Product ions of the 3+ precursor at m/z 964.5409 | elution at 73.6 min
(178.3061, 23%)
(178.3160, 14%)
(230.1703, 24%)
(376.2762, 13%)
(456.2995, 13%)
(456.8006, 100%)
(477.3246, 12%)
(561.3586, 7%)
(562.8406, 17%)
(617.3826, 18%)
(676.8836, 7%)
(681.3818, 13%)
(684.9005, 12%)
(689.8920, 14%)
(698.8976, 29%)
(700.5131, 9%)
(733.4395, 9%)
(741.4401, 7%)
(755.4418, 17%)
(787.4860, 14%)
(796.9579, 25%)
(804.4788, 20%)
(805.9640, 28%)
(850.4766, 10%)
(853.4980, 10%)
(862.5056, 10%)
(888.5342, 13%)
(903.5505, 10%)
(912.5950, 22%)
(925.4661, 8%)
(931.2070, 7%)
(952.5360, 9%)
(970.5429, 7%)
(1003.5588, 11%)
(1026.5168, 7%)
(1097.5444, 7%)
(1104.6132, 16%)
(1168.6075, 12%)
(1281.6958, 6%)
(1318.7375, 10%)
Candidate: [+229.1629]-IK[+229.1629]PDPDNGTITITDTGIGM[+15.9949]TK[+229.1629] - 0.99
Explained intensity: 74%; Cleavages seen: 11 of 20; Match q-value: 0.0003; Measured neutral mass: 2890.601 Da; Order not shown by the fragments: I1-K2, P3-D4, P5-D6, N7-T9, T13-D14, T15-I17, G18-M19
Interpreted peaks: 230.17 [cleaved tag], 376.28 [y1], 456.80 [b4 2+], 477.32 [y2], 562.84 [b6 2+], 617.38 [y4-CH4SO], 681.38 [y4], 689.89 [b9-H2O 2+], 698.90 [b9 2+], 700.51 [b2], 755.44 [b10 2+], 787.49 [y6-CH4SO], 796.96 [b11-H2O 2+], 805.96 [b11 2+], 853.50 [b12-H2O 2+], 862.51 [b12 2+], 888.53 [y7-CH4SO], 912.60 [b4], 952.54 [y7], 970.54 [b14 2+], 1003.56 [y8-CH4SO], 1104.61 [y9-CH4SO], 1168.61 [y9], 1281.70 [y10], 1318.74 [y11-CH4SO]

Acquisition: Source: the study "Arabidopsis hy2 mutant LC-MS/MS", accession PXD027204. The sample was prepared from Arabidopsis thaliana. The sample: strain: Col-4; material: seedlings; genotype: wild type; medium: half-strength Murashige and Skoog, 1% sucrose, agar; fraction: 5. Enzyme used for proteolysis: trypsin. These are HCD spectra acquired on Orbitrap Fusion Lumos.